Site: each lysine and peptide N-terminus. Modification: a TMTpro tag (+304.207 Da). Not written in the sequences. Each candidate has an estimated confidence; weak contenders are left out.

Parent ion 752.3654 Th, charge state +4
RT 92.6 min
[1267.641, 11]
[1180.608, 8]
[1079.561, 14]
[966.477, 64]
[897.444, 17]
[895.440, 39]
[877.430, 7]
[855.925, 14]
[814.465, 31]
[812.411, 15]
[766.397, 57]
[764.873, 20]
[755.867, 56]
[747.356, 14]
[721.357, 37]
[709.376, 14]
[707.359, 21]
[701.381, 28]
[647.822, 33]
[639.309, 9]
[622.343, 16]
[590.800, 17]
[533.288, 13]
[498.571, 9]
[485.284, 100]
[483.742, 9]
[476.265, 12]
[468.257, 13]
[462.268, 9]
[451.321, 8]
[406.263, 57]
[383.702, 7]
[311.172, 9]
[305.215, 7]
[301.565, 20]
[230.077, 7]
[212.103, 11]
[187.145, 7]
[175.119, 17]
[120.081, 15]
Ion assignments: {"y1 +R": 175.119, "y4 +PNV": 485.284, "y5 +H": 622.343, "y6 +S": 709.376, "y7 +G": 766.397, "y7²⁺": 383.702, "y8 +E": 895.440, "y9 +A": 966.477, "y9²⁺": 483.742, "y10 +I": 1079.561, "y11 +T": 1180.608, "y12 +S": 1267.641, "b1 +T": 406.263, "y4-NH3": 468.257, "y8-H2O": 877.430, "y16-H2O²⁺": 855.925, "b4-H3PO4": 701.381, "b5-H3PO4": 814.465, "b6-H3PO4²⁺": 476.265, "b7-H3PO4²⁺": 533.288, "b9-H3PO4²⁺": 647.822, "b10-H3PO4²⁺": 721.357, "b11-H3PO4²⁺": 764.873, "int(PN)": 212.103, "int(ND)": 230.077, "int(PNV)": 311.172, "immonium F": 120.081, "cleaved tag": 305.215}
Peptide call: TPS(ph)ELHNDNFSLSTIAEGSHPNVR (confidence 95%)
Modifications: phosphorylation on S3
Molecular formula: C119[13C]7H198N35[15N]2O46P
Calculated mass: 3005.4205 Da
Precursor mass error: +4.0 ppm
Explained intensity: 77%
Protein match: Chondroitin sulfate proteoglycan 5 (Cspg5, Q71M36)
Precursor neutral mass: 3005.432 Da
Stretches of unproven order: P2-L12, P21-V23

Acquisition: Sample from Mus musculus. The peptides result from digestion with trypsin. Instrument: Q Exactive HF; fragmentation: HCD.